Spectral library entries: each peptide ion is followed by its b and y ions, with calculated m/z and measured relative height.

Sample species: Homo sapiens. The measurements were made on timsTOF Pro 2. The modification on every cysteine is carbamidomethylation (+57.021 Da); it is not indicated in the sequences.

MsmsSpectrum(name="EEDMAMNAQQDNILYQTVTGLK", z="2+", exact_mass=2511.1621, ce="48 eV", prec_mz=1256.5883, mass=[260.197, 317.218, 374.119, 418.266, 505.160, 517.334, 576.197, 618.382, 707.237, 746.441, 821.280, 892.318, 909.504, 1020.376, 1022.588, 1148.435, 1249.715, 1490.589, 1603.673, 1691.896], abundance=[363, 481, 390, 418, 409, 608, 436, 999, 972, 936, 327, 500, 763, 182, 572, 109, 109, 182, 245, 209], label=["y2", "y3", "b3", "y4", "b4", "y5", "b5", "y6", "b6", "y7", "b7", "b8", "y8", "b9", "y9", "b10", "y11", "b13", "b14", "y15"])

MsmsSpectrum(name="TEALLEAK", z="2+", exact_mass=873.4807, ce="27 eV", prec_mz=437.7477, mass=[218.150, 231.098, 347.193, 460.277, 573.361, 644.398, 773.440], abundance=[384, 188, 222, 709, 495, 999, 205], label=["y2", "b2", "y3", "y4", "y5", "y6", "y7"])

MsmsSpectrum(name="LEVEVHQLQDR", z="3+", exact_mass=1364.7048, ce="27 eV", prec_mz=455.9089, mass=[243.134, 398.707, 418.204, 448.241, 471.245, 512.762, 531.289, 562.296, 626.818, 659.347, 796.406, 895.474], abundance=[309, 556, 463, 762, 639, 927, 608, 690, 463, 999, 463, 113], label=["b2", "y6^2+", "y3", "y7^2+", "b4", "y8^2+", "y4", "y9^2+", "y10^2+", "y5", "y6", "y7"])

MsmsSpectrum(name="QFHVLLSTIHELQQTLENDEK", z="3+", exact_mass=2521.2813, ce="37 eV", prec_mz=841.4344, mass=[276.134, 413.193, 505.225, 512.262, 552.762, 588.830, 625.346, 634.268, 653.351, 709.893, 738.430, 747.352, 773.922, 837.952, 848.400, 892.937, 926.509, 949.479, 1006.021, 1009.539, 1055.555, 1124.074], abundance=[725, 999, 451, 935, 612, 951, 177, 870, 596, 226, 419, 370, 403, 644, 354, 516, 177, 370, 370, 790, 354, 999], label=["b2", "b3", "y4", "b4", "y9^2+", "b10^2+", "b5", "y5", "b11^2+", "b12^2+", "b6", "y6", "b13^2+", "b14^2+", "y7", "y15^2+", "b8", "y16^2+", "y17^2+", "b17^2+", "y18^2+", "b19^2+"])

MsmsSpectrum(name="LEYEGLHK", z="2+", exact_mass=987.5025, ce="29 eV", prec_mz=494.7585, mass=[243.134, 284.172, 397.256, 406.197, 454.277, 583.320, 592.261, 746.383, 842.404, 875.426], abundance=[319, 424, 130, 144, 428, 526, 140, 999, 77, 515], label=["b2", "y2", "y3", "b3", "y4", "y5", "b5", "y6", "b7", "y7"])